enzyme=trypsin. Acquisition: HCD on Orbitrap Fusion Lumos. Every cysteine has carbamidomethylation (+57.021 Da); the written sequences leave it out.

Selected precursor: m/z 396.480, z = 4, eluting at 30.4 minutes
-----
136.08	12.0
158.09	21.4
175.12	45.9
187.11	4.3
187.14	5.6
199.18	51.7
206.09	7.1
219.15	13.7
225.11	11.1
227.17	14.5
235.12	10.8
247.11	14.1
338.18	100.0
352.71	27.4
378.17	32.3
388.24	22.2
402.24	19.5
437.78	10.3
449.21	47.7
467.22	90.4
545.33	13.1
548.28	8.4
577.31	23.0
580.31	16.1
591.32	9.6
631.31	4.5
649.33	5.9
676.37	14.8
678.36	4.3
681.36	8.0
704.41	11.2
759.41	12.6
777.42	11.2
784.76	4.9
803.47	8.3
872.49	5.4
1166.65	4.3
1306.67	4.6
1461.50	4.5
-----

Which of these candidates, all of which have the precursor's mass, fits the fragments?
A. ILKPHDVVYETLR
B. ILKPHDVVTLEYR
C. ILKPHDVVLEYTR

B, which is ILKPHDVVTLEYR. Counting the matched b and y ions gives 7 for A, 10 for B and 7 for C.

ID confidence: near certain, 99%
Explained peaks: [(175.12, "y1+"), (338.18, "y2+"), (467.22, "y3+"), (580.31, "y4+"), (681.36, "y5+"), (227.17, "b2+"), (704.41, "b6+"), (352.71, "b6++"), (803.47, "b7+"), (402.24, "b7++"), (158.09, "y1-NH3+"), (449.21, "y3-H2O+"), (225.11, "y3-H2O++"), (199.18, "a2+"), (235.12, "int. PH"), (548.28, "int. PHDVV"), (649.33, "int. PHDVVT"), (136.08, "imm(Y)")]